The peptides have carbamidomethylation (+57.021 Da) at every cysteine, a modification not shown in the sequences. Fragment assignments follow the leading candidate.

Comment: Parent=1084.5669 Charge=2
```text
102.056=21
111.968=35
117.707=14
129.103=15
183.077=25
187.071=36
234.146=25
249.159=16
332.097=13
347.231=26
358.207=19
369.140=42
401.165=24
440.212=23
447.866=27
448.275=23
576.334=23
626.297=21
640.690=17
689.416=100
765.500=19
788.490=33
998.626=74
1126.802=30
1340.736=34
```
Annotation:
- 102.056: a1
- 129.103: y1-H2O
- 183.077: b2-H2O
- 187.071: internal-EG
- 234.146: y2
- 347.231: y3
- 369.140: b4-H2O
- 401.165: internal-EGVD
- 448.275: y4
- 576.334: y5
- 689.416: y6
- 788.490: y7
- 998.626: y9
- 1340.736: y13
Rank 1: EAEGVDINGNGNPLVLQTLSK (fairly high, 90%)
Error: +3.3 ppm
Bonds covered: 8 of 20
Protein: Lipoprotein (TPE_0614, S5ZSP2)
Residues: 146-166
Observed mass: 2167.119 Da
Order not fixed by the main ion series: E1-N8, G9-N12, P13-L14, S20-K21

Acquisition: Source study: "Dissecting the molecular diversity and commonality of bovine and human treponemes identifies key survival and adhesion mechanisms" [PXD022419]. Proteolytic enzyme: trypsin. Instrument | Q Exactive.